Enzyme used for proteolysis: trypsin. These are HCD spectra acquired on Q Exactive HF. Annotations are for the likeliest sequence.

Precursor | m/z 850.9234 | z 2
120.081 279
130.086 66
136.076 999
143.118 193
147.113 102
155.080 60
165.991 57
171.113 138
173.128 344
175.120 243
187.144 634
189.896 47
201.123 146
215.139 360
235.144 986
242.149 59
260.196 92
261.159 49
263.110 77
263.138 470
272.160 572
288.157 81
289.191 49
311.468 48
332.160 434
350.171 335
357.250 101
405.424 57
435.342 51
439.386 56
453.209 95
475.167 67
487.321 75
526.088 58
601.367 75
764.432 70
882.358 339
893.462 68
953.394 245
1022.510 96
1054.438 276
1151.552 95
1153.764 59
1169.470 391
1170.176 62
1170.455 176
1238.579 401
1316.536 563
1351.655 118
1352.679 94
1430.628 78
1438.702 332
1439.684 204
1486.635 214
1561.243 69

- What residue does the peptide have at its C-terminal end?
  Lysine (K).

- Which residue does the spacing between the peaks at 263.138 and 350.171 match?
  The step is 87.033; serine (S) has residue mass 87.032 and matches it.

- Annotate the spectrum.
  imm(Y) at 136.076, a2 at 235.144, b2 at 263.138, b3-H2O at 332.160, y10 at 1238.579, internal SI-CO at 173.128, b3 at 350.171, y12 at 1438.702, internal SI at 201.123, y11 at 1351.655, y1 at 147.113, y8 at 1022.510, y9 at 1151.552, y2 at 260.196, internal SIS at 288.157, y5 at 601.367, y4 at 487.321, y6 at 764.432, y7 at 893.462, internal SEEE at 475.167, y1-NH3 at 130.086

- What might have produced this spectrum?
  #1 YVSISEEEYNNILK - high, 99%